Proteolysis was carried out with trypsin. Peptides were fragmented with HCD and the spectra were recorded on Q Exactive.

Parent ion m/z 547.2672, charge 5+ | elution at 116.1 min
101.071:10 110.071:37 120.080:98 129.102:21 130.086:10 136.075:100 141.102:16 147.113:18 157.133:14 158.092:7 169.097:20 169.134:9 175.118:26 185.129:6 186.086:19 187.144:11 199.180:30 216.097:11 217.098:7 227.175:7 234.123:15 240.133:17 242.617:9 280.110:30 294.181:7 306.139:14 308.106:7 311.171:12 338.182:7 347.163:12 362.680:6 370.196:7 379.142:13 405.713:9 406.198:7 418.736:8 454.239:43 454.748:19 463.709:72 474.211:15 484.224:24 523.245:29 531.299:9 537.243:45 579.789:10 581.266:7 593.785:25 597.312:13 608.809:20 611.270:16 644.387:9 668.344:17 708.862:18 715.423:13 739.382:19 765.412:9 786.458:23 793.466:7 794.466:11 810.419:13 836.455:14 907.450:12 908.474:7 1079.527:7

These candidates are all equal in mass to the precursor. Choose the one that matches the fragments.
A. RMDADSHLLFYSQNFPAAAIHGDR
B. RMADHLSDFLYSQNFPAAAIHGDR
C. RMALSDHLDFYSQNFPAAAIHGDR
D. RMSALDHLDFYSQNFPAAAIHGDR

B, namely RMADHLSDFLYSQNFPAAAIHGDR. Count of matched b and y ions: 14 for A, 19 for B, 13 for C and 13 for D.

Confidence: confident
Fragment ions: immonium Y at 136.075, immonium F at 120.080, b8(2+) at 463.709, b9(2+) at 537.243, y9(2+) at 454.239, immonium H at 110.071, y1 at 175.118, b10(2+) at 593.785, y4 at 484.224, internal PA at 169.097, y7 at 739.382, y6 at 668.344, internal PAA at 240.133, internal PA-CO at 141.102, b5 at 611.270, b4 at 474.211, b5(2+) at 306.139, internal AI-CO at 157.133, y8 at 810.419, y5 at 597.312, internal PAAA at 311.171, y3 at 347.163, internal SQ at 216.097, immonium Q at 101.071, y8(2+) at 405.713, y4(2+) at 242.617, internal HLS at 338.182, b7(2+) at 406.198, y1-NH3 at 158.092, y7(2+) at 370.196, b6(2+) at 362.680, internal AI at 185.129